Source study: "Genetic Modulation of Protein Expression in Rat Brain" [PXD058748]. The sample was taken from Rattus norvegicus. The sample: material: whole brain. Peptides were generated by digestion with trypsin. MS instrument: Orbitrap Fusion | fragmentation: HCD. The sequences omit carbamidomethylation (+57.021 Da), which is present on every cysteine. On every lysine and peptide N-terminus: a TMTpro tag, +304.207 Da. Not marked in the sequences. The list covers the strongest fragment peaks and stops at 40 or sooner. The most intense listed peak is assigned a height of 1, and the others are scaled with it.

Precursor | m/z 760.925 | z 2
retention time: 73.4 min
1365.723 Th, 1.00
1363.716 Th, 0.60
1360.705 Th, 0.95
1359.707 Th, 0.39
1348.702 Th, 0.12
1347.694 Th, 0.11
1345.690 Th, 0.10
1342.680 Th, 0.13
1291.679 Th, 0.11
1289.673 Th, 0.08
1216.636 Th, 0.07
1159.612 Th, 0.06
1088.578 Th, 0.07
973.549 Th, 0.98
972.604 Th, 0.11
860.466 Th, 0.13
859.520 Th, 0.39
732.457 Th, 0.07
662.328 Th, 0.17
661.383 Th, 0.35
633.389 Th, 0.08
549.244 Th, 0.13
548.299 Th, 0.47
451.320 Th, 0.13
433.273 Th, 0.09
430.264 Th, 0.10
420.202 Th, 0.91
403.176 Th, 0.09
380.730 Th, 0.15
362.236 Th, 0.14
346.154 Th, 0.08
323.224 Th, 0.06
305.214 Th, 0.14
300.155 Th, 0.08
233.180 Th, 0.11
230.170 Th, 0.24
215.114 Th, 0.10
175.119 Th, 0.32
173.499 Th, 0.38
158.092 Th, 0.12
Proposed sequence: GADLVVIEGMGR (high)
Modifications: only the fixed ones
Calculated mass: 1519.8353 Da
Intensity explained: 51%
Backbone bonds with an ion: 8 of 11
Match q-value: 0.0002
Protein: 4'-phosphopantetheine phosphatase (Pank4, Q923S8)
Residues: 717-728
Organism: Rattus norvegicus
Identified fragments:
1365.723 Th, 1.00 = ?
1363.716 Th, 0.60 = ?
1360.705 Th, 0.95 = ?
1359.707 Th, 0.39 = ?
1348.702 Th, 0.12 = ?
1347.694 Th, 0.11 = ?
1345.690 Th, 0.10 = ?
1342.680 Th, 0.13 = ?
1291.679 Th, 0.11 = ?
1289.673 Th, 0.08 = ?
1216.636 Th, 0.07 = ?
1159.612 Th, 0.06 = y11
1088.578 Th, 0.07 = y10
973.549 Th, 0.98 = y9
972.604 Th, 0.11 = b7
860.466 Th, 0.13 = y8
859.520 Th, 0.39 = b6
732.457 Th, 0.07 = ?
662.328 Th, 0.17 = y6
661.383 Th, 0.35 = b4
633.389 Th, 0.08 = a4
549.244 Th, 0.13 = y5
548.299 Th, 0.47 = b3
451.320 Th, 0.13 = ?
433.273 Th, 0.09 = b2
430.264 Th, 0.10 = ?
420.202 Th, 0.91 = y4
403.176 Th, 0.09 = y4-NH3
380.730 Th, 0.15 = ?
362.236 Th, 0.14 = b1
346.154 Th, 0.08 = y3-NH3
323.224 Th, 0.06 = ?
305.214 Th, 0.14 = intact tag
300.155 Th, 0.08 = internal ADL
233.180 Th, 0.11 = ?
230.170 Th, 0.24 = ?
215.114 Th, 0.10 = y2-NH3
175.119 Th, 0.32 = y1
173.499 Th, 0.38 = ?
158.092 Th, 0.12 = y1-NH3